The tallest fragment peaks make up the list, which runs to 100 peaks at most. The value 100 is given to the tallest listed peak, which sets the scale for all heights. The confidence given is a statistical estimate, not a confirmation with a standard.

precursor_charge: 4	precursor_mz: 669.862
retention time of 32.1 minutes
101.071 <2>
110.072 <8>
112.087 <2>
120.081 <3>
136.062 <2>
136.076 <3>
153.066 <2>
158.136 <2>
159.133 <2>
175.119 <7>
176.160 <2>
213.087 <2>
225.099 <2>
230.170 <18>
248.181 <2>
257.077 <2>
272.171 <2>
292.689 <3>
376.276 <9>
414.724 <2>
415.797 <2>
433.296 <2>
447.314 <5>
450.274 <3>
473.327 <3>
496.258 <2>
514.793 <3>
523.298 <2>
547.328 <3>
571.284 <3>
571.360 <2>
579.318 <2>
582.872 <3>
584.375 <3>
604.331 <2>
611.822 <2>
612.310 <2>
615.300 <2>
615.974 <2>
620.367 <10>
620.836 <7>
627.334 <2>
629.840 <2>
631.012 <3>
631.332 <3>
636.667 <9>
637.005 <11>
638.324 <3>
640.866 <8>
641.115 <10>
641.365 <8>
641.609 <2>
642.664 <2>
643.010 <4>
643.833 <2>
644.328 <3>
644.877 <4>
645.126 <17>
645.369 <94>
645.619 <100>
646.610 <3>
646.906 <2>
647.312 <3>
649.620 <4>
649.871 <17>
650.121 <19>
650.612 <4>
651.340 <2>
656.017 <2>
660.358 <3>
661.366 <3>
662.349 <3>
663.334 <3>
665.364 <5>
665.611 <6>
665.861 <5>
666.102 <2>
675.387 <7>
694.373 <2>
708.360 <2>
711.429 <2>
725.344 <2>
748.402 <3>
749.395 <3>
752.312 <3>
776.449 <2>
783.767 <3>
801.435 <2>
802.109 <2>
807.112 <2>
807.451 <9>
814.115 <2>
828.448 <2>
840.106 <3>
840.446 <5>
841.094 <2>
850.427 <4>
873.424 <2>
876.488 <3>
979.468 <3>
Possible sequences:
  [+229.1629]-NEK[+229.1629]S[+79.9663]EEEQSSASVK[+229.1629]K[+229.1629] [90%]
PTMs: a TMT 6/10/11-plex tag on the N-terminus, a TMT 6/10/11-plex tag on K3, phosphorylation on S4, a TMT 6/10/11-plex tag on K14 and a TMT 6/10/11-plex tag on K15
Theoretical neutral mass: 2675.4190 Da
Cleavages seen: 4 of 14
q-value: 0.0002
Protein: Heterogeneous nuclear ribonucleoproteins C1/C2 (Hnrnpc, Q9Z204)
Species: Mus musculus
Precursor neutral mass: 2675.419 Da
Explained peaks:
| m/z | ion |
|---|---|
| 376.28 | y1 |
| 582.87 | y7^2 |
| 646.91 | y8^2 |
| 711.43 | y9^2 |
| 450.27 | b4-98^2 |
| 514.79 | b5-98^2 |
| 579.32 | b6-98^2 |
| 643.83 | b7-98^2 |
| 645.37 | prec-98^4 |
| 665.36 | prec-18^4 |
| 665.61 | prec-17^4 |
| 101.07 | Imm-Q |
| 230.17 | cleaved tag |
| 645.62 | prec-98^4 M+1 |
| 665.86 | prec-17^4 M+1 |

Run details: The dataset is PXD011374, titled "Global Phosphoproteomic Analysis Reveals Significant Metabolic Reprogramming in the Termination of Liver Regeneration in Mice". This one is from Mus musculus. Experimental condition: material: liver; extract: phosphopeptides (IMAC enrichment). The protease here was trypsin. Mass spectrometer: Q Exactive Plus. Fragmentation method: HCD.